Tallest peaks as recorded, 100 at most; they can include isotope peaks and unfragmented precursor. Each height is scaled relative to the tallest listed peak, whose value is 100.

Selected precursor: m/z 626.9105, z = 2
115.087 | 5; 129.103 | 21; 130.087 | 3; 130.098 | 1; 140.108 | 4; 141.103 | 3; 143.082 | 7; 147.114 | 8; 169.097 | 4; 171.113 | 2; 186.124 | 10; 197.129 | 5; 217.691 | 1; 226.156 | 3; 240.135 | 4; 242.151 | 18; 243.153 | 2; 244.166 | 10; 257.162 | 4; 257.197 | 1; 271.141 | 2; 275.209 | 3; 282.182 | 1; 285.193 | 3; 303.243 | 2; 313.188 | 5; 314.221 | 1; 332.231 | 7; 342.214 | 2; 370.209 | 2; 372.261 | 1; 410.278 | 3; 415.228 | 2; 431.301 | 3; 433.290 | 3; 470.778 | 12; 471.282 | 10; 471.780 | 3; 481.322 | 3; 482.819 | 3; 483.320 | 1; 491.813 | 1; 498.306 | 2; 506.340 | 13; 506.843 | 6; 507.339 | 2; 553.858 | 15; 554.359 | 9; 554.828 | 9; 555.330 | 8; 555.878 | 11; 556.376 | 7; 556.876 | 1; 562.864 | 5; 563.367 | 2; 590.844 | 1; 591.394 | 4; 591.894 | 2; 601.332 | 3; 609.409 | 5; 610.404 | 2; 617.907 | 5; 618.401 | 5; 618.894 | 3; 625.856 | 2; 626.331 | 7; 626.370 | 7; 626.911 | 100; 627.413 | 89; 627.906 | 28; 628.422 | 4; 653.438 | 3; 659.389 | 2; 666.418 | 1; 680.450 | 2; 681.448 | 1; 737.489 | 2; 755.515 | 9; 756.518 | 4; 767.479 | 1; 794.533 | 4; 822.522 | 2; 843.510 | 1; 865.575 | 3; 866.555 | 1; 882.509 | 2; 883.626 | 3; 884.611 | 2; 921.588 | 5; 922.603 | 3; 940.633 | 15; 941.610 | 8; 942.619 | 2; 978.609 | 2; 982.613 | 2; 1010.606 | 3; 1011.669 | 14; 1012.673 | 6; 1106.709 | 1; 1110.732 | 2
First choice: AAVAGKKPVVGKK
How sure: confident, 99%
Error: +3.0 ppm; Share of listed intensity explained: 68%; Bond coverage: 10 of 12; Source protein: Large ribosomal subunit protein uL4 (RPL4, P36578); Position in protein: 369-381; Taxon: Homo sapiens; Order not shown by the fragments: K7-V9
What each peak is:
ion	m/z
a(2)	115.087
y(1)-18	129.103
y(1)-17	130.087
b(2)	143.082
y(1)	147.114
int AV	171.113
int GK	186.124
int PV	197.129
int KP	226.156
b(3)	242.151
b(3) 13C	243.153
int AGK	257.162
y(2)-18	257.197
y(2)	275.209
a(4)	285.193
b(4)	313.188
y(3)-18	314.221
y(3)	332.231
a(5)	342.214
b(5)	370.209
y(4)	431.301
b(6)	498.306
y(10)(2+)	506.340
y(10)(2+) 13C	506.843
b(12)(2+)	553.858
b(12)(2+) 13C	554.359
y(11)(2+)	555.878
y(11)(2+) 13C	556.376
y(11)(2+) 13C2	556.876
y(12)(2+)	591.394
y(12)(2+) 13C	591.894
prec-18(2+)	617.907
prec(2+)	626.911
prec(2+) 13C	627.413
y(7)	755.515
y(7) 13C	756.518
a(9)	794.533
b(9)	822.522
b(10)	921.588
y(9)	940.633
b(11)	978.609
y(10)	1011.669
y(10) 13C	1012.673
b(12)	1106.709
y(11)	1110.732

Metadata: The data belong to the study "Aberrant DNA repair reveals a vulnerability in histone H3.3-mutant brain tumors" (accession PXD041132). Sample origin: Homo sapiens. Recorded for this sample: strain: U2OS; material: cells (histone gel bands from total extract). For digestion, trypsin was used. MS2 spectra: HCD, acquired on Q Exactive HF.